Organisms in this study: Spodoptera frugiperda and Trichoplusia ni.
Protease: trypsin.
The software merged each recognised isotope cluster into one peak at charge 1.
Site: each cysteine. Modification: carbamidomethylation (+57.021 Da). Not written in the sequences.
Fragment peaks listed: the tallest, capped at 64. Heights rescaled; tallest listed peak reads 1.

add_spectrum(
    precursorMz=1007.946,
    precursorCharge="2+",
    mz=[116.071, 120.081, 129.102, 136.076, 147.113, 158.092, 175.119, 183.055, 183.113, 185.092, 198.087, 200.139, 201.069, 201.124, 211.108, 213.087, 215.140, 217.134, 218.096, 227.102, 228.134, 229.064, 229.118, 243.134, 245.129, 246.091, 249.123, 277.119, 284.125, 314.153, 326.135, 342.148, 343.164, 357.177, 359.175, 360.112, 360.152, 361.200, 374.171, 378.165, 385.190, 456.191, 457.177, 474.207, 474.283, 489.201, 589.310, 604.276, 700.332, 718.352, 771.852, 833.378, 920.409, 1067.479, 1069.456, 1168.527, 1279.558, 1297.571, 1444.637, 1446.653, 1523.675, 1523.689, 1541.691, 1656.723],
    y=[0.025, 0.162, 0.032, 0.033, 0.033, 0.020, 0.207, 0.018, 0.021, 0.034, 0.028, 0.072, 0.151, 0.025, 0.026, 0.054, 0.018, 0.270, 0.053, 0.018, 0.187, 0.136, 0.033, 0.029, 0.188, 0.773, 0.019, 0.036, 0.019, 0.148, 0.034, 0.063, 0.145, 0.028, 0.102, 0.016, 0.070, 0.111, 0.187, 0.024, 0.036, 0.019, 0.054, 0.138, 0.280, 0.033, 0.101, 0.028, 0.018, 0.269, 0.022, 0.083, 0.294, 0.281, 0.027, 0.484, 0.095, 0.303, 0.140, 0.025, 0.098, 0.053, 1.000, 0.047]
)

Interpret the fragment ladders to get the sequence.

The precursor sits at m/z 1007.946 with charge 2+, so the neutral mass is 2013.877 Da.

From the C-terminus, the y series, with water plus one proton (19.018) as its origin:
y1 175.119: +156.101 = R
y2 361.200: +186.081 = W
y3 474.283: +113.083 = L/I
y4 589.310: +115.027 = D
y5 718.352: +129.042 = E
y6 833.378: +115.026 = D
y7 920.409: +87.031 = S
y8 1067.479: +147.070 = F
y9 1168.527: +101.048 = T
y10 1297.571: +129.044 = E
y11 1444.637: +147.066 = F
y12 1541.691: +97.054 = P
y13 1656.723: +115.032 = D
Interval from the last y ion to the full peptide (MH+): 358.16 = an unresolved gap

b series (read from the N-terminus; start 1.007, a proton):
b2 246.091: +245.084 = perhaps M + N (order unknown)
b3 359.175: +113.084 = L/I
b4 474.207: +115.032 = D

So far the sequence reads (245.084 Da)LDPFETFSDEDLWR, with masses in place of the unread parts. Mass does not tell L from I, so L stands for either.

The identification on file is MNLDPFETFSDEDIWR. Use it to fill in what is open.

MN accounts for the 245.084 gap (calc. 245.083).
The whole peptide comes to 2013.878 Da, against 2013.877 measured.

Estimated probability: 99%
Fragment annotation: 175.119 is y1 | 361.200 is y2 | 474.283 is y3 | 589.310 is y4 | 718.352 is y5 | 833.378 is y6 | 920.409 is y7 | 1067.479 is y8 | 1168.527 is y9 | 1297.571 is y10 | 1444.637 is y11 | 1541.691 is y12 | 1656.723 is y13 | 246.091 is b2 | 359.175 is b3 | 474.207 is b4 | 158.092 is y1-NH3 | 1279.558 is y10-H2O | 1523.675 is y12-H2O | 229.064 is b2-NH3 | 342.148 is b3-NH3 | 456.191 is b4-H2O | 457.177 is b4-NH3 | 218.096 is a2 | 185.092 is internal DP-CO | 200.139 is internal NL-CO | 201.124 is internal LD-CO | 213.087 is internal DP | 217.134 is internal PF-CO | 228.134 is internal NL | 229.118 is internal LD | 245.129 is internal PF | 249.123 is internal TF | 277.119 is internal FE | 343.164 is internal NLD | 360.152 is internal DPF | 374.171 is internal PFE | 378.165 is internal FET | 489.201 is internal DPFE | 120.081 is imm F